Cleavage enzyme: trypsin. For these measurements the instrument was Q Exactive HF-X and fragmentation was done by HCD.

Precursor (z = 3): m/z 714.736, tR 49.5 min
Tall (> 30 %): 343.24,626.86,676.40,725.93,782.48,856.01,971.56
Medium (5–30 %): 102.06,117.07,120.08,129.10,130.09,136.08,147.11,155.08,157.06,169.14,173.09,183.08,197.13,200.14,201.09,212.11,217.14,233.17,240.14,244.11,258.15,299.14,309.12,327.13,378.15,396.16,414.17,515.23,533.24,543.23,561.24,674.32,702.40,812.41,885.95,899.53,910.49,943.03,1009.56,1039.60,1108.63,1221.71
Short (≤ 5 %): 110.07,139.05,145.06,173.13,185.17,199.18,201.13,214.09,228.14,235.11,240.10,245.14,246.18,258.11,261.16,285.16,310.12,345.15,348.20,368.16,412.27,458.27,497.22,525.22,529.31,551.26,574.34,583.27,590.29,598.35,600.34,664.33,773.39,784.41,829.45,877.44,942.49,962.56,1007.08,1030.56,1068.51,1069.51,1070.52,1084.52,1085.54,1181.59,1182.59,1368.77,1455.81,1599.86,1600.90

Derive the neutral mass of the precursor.
That works out to 2141.186 Da: (m/z − 1.00728) × 3.

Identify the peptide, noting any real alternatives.
EAGSSFIVVGRPITQAADPVK (confident, 99%)

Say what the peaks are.
147.11 y1; 246.18 y2; 343.24 y3; 458.27 y4; 529.31 y5; 600.34 y6; 829.45 y8; 1039.60 y10; 598.35 y11^2; 626.86 y12^2; 676.40 y13^2; 725.93 y14^2; 782.48 y15^2; 856.01 y16^2; 899.53 y17^2; 971.56 y19^2; 1007.08 y20^2; 201.09 b2; 258.11 b3; 345.15 b4; 129.10 y1-18; 130.09 y1-17; 962.56 y19-18^2; 183.08 b2-18; 240.10 b3-18; 327.13 b4-18; 414.17 b5-18; 561.24 b6-18; 674.32 b7-18; 773.39 b8-18; 102.06 a1; 173.09 a2; 117.07 int. GS-28; 145.06 int. GS; 169.14 int. PV-28; 197.13 int. PV; 233.17 int. FI-28; 235.11 int. SF; 261.16 int. FI; 348.20 int. SFI; 412.27 int. VVGR; 120.08 Imm-F